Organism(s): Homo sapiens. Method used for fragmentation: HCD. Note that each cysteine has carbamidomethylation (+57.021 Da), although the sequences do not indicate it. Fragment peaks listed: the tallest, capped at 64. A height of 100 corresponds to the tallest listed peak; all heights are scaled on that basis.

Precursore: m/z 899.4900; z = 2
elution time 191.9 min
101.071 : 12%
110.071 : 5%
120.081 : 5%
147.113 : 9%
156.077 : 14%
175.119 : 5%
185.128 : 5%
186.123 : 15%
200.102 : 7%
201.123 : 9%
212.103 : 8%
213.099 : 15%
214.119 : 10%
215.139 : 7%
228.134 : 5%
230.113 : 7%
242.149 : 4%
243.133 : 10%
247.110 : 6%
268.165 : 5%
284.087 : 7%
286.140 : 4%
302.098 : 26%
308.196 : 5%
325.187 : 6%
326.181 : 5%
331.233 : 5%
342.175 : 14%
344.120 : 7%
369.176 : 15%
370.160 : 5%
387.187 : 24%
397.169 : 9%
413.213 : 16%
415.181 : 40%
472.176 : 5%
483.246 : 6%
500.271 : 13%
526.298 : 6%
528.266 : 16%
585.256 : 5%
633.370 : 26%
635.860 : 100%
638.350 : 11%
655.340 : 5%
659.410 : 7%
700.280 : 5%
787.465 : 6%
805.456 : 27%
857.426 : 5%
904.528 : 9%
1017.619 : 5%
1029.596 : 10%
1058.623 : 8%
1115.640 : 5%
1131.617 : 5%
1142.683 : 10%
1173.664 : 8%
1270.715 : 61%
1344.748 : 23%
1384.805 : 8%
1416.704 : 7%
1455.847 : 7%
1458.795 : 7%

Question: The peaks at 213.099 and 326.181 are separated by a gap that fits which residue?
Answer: For a gap of 113.082, the match is leucine or isoleucine (L/I), with residue mass 113.084.

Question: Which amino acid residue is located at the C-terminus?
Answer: Histidine [H].

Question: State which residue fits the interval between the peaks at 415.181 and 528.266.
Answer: The gap is 113.085, which matches leucine or isoleucine (L/I), residue mass 113.084.

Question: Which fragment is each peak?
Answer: 156.077 = y1, 213.099 = y2, 326.181 = y3, 633.370 = y6, 805.456 = y8, 1173.664 = y12, 1270.715 = y13, 635.860 = y13 2+, 302.098 = b3, 415.181 = b4, 528.266 = b5, 284.087 = b3-H2O, 397.169 = b4-H2O, 387.187 = a4, 500.271 = a5, 212.103 = int(TGA-H2O), 215.139 = int(LT), 230.113 = int(TGA), 286.140 = int(GDI), 308.196 = int(IPP), 110.071 = imm. H

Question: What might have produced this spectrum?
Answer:
#1 EGDIIPPLTGATPPLIGH - secure, 99%

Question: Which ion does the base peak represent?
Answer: m/z 635.860 corresponds to y13 2+, i.e. the last 13 residues (PPLTGATPPLIGH), charge 2+.

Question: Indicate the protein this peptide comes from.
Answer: TP53-binding protein 1 (TP53BP1, Q12888), residues 911 to 928.

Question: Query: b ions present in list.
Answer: b3, b4 and b5.

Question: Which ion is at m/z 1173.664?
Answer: m/z 1173.664 is y12: the last 12 residues (PLTGATPPLIGH), charge 1+.